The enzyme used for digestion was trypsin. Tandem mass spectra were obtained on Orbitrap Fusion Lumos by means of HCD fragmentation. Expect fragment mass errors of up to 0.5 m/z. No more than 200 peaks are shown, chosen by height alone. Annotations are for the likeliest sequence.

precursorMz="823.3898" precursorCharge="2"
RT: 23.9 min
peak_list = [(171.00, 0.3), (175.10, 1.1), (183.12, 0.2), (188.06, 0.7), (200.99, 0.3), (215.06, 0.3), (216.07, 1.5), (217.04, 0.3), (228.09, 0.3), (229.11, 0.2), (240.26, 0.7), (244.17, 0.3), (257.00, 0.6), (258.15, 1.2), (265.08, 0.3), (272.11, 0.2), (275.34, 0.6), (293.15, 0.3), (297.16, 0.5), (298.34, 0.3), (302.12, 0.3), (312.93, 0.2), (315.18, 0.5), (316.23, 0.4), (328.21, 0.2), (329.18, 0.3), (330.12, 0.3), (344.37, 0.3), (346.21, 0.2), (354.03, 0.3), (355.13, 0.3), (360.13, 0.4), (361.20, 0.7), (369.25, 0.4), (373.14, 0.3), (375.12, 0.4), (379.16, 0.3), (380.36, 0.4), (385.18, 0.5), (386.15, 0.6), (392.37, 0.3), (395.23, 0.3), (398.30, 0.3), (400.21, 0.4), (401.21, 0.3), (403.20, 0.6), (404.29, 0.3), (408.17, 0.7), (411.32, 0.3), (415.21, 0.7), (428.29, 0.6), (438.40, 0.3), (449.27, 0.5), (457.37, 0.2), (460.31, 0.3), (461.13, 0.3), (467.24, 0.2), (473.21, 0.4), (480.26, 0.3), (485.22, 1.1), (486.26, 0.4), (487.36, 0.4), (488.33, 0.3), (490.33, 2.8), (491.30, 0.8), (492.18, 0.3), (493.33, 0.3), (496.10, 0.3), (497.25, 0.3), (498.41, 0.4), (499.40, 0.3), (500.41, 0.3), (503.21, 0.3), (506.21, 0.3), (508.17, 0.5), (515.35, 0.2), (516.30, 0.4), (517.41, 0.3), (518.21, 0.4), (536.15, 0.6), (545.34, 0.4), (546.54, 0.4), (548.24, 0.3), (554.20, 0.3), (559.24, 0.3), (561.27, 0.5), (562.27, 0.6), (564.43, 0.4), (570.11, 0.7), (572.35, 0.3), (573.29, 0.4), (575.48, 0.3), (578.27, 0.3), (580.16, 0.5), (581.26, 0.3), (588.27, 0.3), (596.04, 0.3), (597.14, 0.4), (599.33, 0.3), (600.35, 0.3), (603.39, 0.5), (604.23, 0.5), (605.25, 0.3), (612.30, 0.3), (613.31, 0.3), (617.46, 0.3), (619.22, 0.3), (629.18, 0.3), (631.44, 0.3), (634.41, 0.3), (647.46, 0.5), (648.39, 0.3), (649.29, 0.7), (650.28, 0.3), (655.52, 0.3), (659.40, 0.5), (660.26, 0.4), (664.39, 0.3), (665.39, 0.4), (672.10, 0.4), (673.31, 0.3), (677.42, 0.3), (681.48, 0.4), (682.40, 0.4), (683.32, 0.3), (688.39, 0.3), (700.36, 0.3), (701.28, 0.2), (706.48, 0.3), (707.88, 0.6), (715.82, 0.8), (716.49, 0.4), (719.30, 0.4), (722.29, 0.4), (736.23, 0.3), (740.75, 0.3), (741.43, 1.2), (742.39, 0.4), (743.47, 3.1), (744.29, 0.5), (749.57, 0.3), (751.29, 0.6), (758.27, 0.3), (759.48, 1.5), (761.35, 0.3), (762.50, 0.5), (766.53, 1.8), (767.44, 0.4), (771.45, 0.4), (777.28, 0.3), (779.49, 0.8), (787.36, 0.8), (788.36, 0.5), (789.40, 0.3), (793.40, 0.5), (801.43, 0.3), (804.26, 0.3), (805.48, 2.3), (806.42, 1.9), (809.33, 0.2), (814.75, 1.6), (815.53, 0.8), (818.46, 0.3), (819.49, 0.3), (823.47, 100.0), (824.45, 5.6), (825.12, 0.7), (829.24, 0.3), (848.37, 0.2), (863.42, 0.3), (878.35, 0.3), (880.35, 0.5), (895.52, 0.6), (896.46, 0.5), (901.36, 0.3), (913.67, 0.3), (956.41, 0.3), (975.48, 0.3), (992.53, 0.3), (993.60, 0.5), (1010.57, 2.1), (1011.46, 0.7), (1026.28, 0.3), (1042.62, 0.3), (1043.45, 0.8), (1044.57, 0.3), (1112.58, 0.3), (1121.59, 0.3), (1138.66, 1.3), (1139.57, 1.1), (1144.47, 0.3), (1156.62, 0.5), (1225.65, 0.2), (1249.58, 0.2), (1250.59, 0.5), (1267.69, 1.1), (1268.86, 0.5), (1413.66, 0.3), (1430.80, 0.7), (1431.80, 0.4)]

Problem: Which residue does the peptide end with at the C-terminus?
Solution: That is lysine (K).

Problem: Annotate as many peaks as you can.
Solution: b2 216.07, b3-H2O 361.20, b3 379.16, y3 403.20, a4 480.26, y4 490.33, y4 isotope 491.30, y5 603.39, y6 766.53, y6 isotope 767.44, precursor-H2O^2 814.75, b7-NH3 863.42, b7 880.35, y7 895.52, y8 1010.57, y8 isotope 1011.46, b8 1043.45, b8 isotope 1044.57, y9 1138.66, b9 1156.62, b10-H2O 1225.65, y10-H2O 1249.58, y10 1267.69, y10 isotope 1268.86, y11 1430.80, y11 isotope 1431.80

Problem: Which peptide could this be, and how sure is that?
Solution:
1. NTYEKDEYISQQK	near certain, 99%